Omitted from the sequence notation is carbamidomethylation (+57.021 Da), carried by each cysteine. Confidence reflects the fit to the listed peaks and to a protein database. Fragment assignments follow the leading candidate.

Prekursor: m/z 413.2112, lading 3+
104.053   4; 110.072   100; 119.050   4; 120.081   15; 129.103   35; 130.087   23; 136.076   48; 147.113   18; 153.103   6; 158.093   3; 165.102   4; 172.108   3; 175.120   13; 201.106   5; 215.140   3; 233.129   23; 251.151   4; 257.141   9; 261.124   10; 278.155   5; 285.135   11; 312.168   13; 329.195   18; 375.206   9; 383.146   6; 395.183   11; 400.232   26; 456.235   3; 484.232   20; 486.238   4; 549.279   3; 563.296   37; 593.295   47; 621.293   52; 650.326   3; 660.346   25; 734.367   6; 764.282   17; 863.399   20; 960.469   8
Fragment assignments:
Imm-M: 104.053
Imm-H: 110.072
Imm-F: 120.081
y1-18: 129.103
y1-17: 130.087
y1: 147.113
int HL: 251.151
a2: 257.141
y2-17: 261.124
y2: 278.155
b2: 285.135
y3: 375.206
b3-18: 395.183
a4: 456.235
b4: 484.232
y4-18: 486.238
a5: 593.295
b5: 621.293
b6: 734.367
b8: 960.469
Putative peptide: HFQAHLEPMK (prob. 99%)
Modifications: none | Theoretical neutral mass: 1236.6074 Da | Explained intensity: 58% | Bonds covered: 7 of 9 | Observed mass: 1236.612 Da
Probably mixed in: YPYAPGR [z=2] - y1 175.120, y3 329.195, y4 400.232, y5 563.296, y6 660.346

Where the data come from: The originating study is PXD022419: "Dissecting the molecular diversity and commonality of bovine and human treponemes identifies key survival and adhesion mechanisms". For digestion, trypsin was used. MS/MS acquired on Q Exactive.